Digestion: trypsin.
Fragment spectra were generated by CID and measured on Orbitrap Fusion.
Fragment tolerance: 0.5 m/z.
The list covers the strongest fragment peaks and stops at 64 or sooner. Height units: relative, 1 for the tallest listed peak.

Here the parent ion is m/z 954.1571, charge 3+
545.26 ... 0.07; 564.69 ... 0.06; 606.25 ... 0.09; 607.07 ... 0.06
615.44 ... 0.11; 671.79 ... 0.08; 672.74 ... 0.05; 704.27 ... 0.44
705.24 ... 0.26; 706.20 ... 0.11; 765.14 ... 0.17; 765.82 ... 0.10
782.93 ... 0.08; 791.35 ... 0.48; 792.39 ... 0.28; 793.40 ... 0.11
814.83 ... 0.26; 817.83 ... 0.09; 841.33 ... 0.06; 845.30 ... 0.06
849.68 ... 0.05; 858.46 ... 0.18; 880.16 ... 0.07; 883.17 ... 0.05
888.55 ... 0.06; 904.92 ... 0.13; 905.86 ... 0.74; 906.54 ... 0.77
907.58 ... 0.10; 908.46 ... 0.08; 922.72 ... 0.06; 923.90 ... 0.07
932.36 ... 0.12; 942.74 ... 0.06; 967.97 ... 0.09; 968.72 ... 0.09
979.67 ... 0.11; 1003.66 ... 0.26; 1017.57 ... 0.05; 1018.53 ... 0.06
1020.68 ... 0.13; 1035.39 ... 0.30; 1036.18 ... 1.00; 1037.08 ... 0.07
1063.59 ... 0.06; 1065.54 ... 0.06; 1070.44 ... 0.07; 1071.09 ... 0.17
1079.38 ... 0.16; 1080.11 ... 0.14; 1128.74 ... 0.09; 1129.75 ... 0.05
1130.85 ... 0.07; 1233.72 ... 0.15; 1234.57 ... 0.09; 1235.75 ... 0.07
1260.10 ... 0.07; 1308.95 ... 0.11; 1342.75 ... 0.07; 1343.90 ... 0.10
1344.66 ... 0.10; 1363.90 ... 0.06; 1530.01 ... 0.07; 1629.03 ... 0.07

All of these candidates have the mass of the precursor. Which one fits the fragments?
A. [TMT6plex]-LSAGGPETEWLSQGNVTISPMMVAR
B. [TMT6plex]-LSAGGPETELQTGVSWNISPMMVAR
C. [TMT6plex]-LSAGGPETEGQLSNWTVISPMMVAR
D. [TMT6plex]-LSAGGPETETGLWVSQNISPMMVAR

D fits best. Ion matches (b and y): 9 for A, 10 for B, 11 for C and 13 for D.

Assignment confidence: 0.99
Fragment assignments:
704.27 → y6+
791.35 → y7+
1018.53 → y9+
1233.72 → y11+
615.44 → b5+
841.33 → b7+
942.74 → b8+
1342.75 → b12+
671.79 → b12++
765.14 → b13++
814.83 → b14++
1035.39 → b18++
1079.38 → b19++
1343.90 → b24++
705.24 → y6+ isotope
792.39 → y7+ isotope
1234.57 → y11+ isotope